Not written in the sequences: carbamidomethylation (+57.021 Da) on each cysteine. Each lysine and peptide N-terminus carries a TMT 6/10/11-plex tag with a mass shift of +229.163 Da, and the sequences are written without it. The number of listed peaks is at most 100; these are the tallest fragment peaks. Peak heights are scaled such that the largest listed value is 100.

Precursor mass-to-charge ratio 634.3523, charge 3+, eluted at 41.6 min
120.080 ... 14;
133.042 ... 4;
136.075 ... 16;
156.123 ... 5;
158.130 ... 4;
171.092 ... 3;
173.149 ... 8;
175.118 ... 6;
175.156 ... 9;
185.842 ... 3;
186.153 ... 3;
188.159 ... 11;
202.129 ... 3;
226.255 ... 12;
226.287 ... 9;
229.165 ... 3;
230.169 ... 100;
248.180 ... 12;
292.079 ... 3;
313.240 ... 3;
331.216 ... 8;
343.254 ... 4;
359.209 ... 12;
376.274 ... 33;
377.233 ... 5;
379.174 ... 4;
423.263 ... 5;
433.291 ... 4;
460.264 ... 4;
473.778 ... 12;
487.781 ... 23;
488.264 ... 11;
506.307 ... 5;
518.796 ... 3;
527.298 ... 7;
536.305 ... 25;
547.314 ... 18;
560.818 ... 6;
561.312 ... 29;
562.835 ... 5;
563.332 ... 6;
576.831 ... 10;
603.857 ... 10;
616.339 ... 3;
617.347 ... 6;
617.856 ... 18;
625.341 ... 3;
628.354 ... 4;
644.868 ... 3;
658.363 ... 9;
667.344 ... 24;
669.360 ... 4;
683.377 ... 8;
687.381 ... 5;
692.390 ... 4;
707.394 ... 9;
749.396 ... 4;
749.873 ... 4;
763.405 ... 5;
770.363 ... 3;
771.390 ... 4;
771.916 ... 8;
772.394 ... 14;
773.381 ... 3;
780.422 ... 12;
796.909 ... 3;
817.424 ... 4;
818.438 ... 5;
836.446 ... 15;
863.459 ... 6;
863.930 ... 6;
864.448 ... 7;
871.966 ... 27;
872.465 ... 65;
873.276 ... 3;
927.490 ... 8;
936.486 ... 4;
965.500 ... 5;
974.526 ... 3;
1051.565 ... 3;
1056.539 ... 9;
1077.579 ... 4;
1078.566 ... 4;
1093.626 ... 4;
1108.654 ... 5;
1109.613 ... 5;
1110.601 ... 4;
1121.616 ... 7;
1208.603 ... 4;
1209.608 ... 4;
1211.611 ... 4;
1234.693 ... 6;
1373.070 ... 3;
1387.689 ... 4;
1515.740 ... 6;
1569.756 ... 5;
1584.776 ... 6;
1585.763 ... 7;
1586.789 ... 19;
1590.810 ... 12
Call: EEKEFLMCK - near certain
Elemental formula: C76[13C]12H144N15[15N]3O23S2
Calculated monoisotopic mass: 1900.0407 Da
Explained intensity: 42%
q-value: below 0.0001
From protein: NF-kappa-B essential modulator (IKBKG, Q9Y6K9)
Protein positions: 88-96
Species: Homo sapiens
Fragment matches: y1 +K 376.274; y2 +C 536.305; y3 +M 667.344; y4 +L 780.422; y5 +F 927.490; y6 +E 1056.539; y7++ +K 707.394; y8++ +E 771.916; b1 +E 359.209; b2 +E 488.264; b3++ +K 423.263; b4++ +E 487.781; b5 +F 1121.616; b5++ 561.312; b6 +L 1234.693; b6++ 617.856; b7++ +M 683.377; b8++ +C 763.405; a1 331.216; a2 460.264; a5 1093.626; p-H2O+++ 628.354; Imm-F 120.080; Imm-C(cam) 133.042; cleaved tag 230.169

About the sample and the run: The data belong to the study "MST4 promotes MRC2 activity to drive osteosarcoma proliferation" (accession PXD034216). Derived from Homo sapiens. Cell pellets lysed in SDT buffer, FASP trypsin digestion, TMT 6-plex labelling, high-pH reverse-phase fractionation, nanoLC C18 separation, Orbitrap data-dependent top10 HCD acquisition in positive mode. Recorded for this sample: strain: SaOS-2; material: osteosarcoma cells; tmt mix: MST4 overexpression and empty vector control, three replicates each. Digestion: trypsin. For these measurements the instrument was Orbitrap Fusion and fragmentation was done by HCD.